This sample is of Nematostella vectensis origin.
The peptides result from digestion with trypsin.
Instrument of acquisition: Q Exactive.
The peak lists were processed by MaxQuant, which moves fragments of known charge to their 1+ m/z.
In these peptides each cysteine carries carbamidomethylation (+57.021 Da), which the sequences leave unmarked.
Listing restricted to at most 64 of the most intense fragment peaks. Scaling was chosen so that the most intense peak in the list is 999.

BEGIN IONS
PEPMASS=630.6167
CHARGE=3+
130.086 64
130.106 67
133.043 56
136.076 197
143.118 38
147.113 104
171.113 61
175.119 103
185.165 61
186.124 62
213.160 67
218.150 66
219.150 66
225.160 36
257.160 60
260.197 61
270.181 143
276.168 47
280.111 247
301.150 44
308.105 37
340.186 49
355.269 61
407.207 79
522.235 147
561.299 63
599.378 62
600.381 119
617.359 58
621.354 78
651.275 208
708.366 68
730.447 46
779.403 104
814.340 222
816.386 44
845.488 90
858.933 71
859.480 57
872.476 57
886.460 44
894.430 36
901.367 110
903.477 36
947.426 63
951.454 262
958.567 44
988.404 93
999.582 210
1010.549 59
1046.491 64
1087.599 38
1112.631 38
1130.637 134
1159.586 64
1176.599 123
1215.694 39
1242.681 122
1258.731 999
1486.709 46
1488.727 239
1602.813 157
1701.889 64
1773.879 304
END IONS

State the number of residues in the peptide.
It contains 17 residues.

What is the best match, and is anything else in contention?
VGLIGSCTNSSYEDMTR, high

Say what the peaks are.
immonium C(cam) at 133.043, immonium Y at 136.076, y1 at 175.119, b3 at 270.181, y2 at 276.168, y3 at 407.207, y4 at 522.235, y5 at 651.275, y6 at 814.340, y7 at 901.367, y8 at 988.404